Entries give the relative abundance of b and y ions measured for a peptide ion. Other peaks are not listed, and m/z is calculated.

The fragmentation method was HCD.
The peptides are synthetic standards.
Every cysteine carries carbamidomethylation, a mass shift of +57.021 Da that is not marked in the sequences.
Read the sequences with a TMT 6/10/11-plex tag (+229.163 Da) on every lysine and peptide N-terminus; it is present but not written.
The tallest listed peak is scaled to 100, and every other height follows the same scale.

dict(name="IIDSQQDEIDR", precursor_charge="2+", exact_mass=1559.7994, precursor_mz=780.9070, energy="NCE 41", data=[(1218.56, 8, "y10"), (1158.58, 3, "b8"), (1105.48, 6, "y9"), (1029.54, 12, "b7"), (990.45, 34, "y8"), (914.51, 3, "b6"), (903.42, 2, "y7"), (786.46, 13, "b5"), (775.36, 3, "y6"), (658.40, 15, "b4"), (647.30, 6, "y5"), (571.37, 54, "b3"), (532.27, 48, "y4"), (456.34, 19, "b2"), (403.23, 19, "y3"), (343.25, 50, "b1"), (290.15, 8, "y2"), (175.12, 100, "y1")])

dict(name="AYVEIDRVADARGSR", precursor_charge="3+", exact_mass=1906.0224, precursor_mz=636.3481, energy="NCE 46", data=[(920.49, 17, "b6"), (866.96, 3, "b14(2+)"), (831.44, 4, "y8"), (805.47, 8, "b5"), (716.89, 3, "b11(2+)"), (692.38, 67, "b4"), (681.37, 24, "b10(2+)"), (672.85, 2, "y12(2+)"), (623.85, 5, "b9(2+)"), (588.33, 3, "b8(2+)"), (563.34, 52, "b3"), (546.31, 18, "y5"), (538.80, 11, "b7(2+)"), (494.28, 5, "y9(2+)"), (464.27, 100, "b2"), (416.23, 13, "y8(2+)"), (331.17, 2, "y6(2+)"), (319.17, 28, "y3"), (301.21, 77, "b1"), (273.66, 30, "y5(2+)"), (262.15, 7, "y2"), (238.14, 2, "y4(2+)"), (175.12, 47, "y1")])

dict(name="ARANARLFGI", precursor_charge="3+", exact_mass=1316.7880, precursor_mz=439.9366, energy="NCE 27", data=[(861.49, 13, "y8"), (790.46, 10, "y7"), (676.41, 23, "y6"), (605.38, 10, "y5"), (435.27, 43, "b6(2+)"), (336.19, 13, "y3"), (229.16, 43, "b2(2+)"), (189.12, 100, "y2"), (132.10, 63, "y1")])

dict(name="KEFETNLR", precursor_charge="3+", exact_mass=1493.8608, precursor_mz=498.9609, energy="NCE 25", data=[(779.40, 22, "y6"), (660.88, 69, "b7(2+)"), (632.34, 9, "y5"), (604.34, 100, "b6(2+)"), (547.32, 22, "b5(2+)"), (503.29, 21, "y4"), (496.79, 54, "b4(2+)"), (432.27, 15, "b3(2+)"), (402.25, 5, "y3"), (358.74, 58, "b2(2+)"), (294.22, 18, "b1(2+)"), (288.20, 8, "y2"), (175.12, 63, "y1")])

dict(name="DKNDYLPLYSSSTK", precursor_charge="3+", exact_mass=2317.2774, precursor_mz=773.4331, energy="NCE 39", data=[(1387.77, 2, "y10"), (1207.67, 3, "b6"), (1111.62, 9, "y8"), (1094.59, 5, "b5"), (1014.57, 3, "y7"), (931.52, 10, "b4"), (901.48, 12, "y6"), (790.94, 1, "b9(2+)"), (738.42, 18, "y5"), (709.41, 5, "b8(2+)"), (652.87, 6, "b7(2+)"), (651.39, 12, "y4"), (604.34, 27, "b6(2+)"), (564.36, 8, "y3"), (547.80, 34, "b5(2+)"), (477.32, 7, "y2"), (466.27, 100, "b4(2+)"), (408.75, 2, "b3(2+)"), (376.28, 10, "y1"), (345.20, 9, "b1")])

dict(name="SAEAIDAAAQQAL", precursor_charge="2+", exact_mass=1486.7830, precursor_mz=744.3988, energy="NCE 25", data=[(1285.66, 2, "b11"), (1157.60, 45, "b10"), (1029.54, 96, "b9"), (958.50, 100, "b8"), (887.47, 55, "b7"), (816.43, 36, "b6"), (701.40, 39, "b5"), (601.33, 2, "y6"), (588.32, 20, "b4"), (530.29, 9, "y5"), (517.28, 7, "b3"), (459.26, 11, "y4"), (388.24, 2, "b2"), (331.20, 25, "y3"), (203.14, 7, "y2"), (132.10, 9, "y1")])

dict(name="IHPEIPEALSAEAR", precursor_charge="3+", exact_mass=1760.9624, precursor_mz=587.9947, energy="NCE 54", data=[(943.48, 3, "y9"), (846.43, 4, "y8"), (717.39, 7, "y7"), (706.41, 5, "b4"), (646.35, 3, "y6"), (577.37, 2, "b3"), (533.27, 8, "y5"), (480.31, 100, "b2"), (472.25, 1, "y9(2+)"), (446.24, 3, "y4"), (375.20, 2, "y3"), (353.71, 8, "b4(2+)"), (343.25, 99, "b1"), (289.19, 2, "b3(2+)"), (246.16, 29, "y2"), (240.66, 10, "b2(2+)"), (175.12, 24, "y1")])